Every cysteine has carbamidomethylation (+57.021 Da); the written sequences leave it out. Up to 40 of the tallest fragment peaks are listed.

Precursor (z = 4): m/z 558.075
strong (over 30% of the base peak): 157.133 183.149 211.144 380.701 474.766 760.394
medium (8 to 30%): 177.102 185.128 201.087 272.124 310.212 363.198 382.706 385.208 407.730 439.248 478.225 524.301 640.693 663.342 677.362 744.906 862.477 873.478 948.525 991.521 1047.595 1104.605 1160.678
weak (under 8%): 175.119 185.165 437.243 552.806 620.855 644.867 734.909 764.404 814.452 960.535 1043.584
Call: PLVPEGRPNLLAVLPGKDTSR - 0.99
Modifications: none
Elemental formula: C99H169N29O29
Theoretical neutral mass: 2228.2641 Da
Backbone bonds with an ion: 9 of 20
Measured neutral mass: 2228.271 Da
Cleavage: one end was not made by the enzyme
Residues the ladder does not order: P1-L2, P4-L11, A12-V13, G16-K17, T19-S20
Assigned peaks: 157.133: internal LA-CO | 175.119: y1 | 183.149: a2 | 185.128: internal LA | 211.144: b2 | 310.212: b3 | 363.198: y3 | 380.701: y7²⁺ | 437.243: y8²⁺ | 478.225: y4 | 620.855: b12-NH3²⁺ | 640.693: y18³⁺ | 663.342: y6 | 760.394: y7 | 873.478: y8 | 1043.584: y10

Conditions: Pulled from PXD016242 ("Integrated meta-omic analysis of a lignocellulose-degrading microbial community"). The sample: organism: SEM1b microbial consortium (Ruminiclostridium thermocellum, Coprothermobacter proteolyticus, Methanothermobacter thermautotrophicus and others); material: cells from culture; medium: spruce cellulose medium; time: 23 h. The digesting enzyme was trypsin. Acquired on Q Exactive with HCD.